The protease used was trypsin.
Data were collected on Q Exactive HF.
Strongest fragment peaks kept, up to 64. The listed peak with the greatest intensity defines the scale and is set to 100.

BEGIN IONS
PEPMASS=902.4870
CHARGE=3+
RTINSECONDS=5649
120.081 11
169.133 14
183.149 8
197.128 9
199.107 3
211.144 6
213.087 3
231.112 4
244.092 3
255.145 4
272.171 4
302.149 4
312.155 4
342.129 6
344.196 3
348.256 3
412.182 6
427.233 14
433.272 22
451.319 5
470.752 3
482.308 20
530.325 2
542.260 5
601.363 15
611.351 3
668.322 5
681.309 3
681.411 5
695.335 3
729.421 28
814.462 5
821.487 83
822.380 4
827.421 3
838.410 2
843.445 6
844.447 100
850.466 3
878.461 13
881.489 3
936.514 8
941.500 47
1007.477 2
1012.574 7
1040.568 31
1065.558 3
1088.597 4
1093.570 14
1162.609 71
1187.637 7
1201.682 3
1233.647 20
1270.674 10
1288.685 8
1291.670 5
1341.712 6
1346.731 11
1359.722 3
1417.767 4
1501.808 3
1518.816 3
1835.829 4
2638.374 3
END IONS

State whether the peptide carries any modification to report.
Affirmative: a TMTpro tag on the N-terminus.

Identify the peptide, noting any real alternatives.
{"(+304.21)-GAPAQDPVFTALAPEDPLEPLPR": "very strong, 99%"}

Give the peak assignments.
{"120.081": "F immonium", "169.133": "internal PV-CO", "183.149": "internal PL-CO", "197.128": "internal PV", "211.144": "internal PL", "213.087": "internal DP", "244.092": "internal QD", "255.145": "y2-NH3", "272.171": "y2", "312.155": "internal DPV", "342.129": "internal PED", "344.196": "internal PVF", "412.182": "internal PAQD", "433.272": "b2", "482.308": "y4", "530.325": "b3", "601.363": "b4", "611.351": "y5", "681.309": "internal PEDPLE", "729.421": "b5", "821.487": "y7", "827.421": "b6-NH3", "844.447": "b6", "936.514": "y8", "941.500": "b7", "1012.574": "a8", "1040.568": "b8", "1065.558": "y9", "1162.609": "y10", "1187.637": "b9", "1233.647": "y11", "1270.674": "b10-H2O", "1288.685": "b10", "1341.712": "b11-H2O", "1346.731": "y12", "1359.722": "b11", "1417.767": "y13", "1518.816": "y14"}

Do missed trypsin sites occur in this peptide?
Count: 0.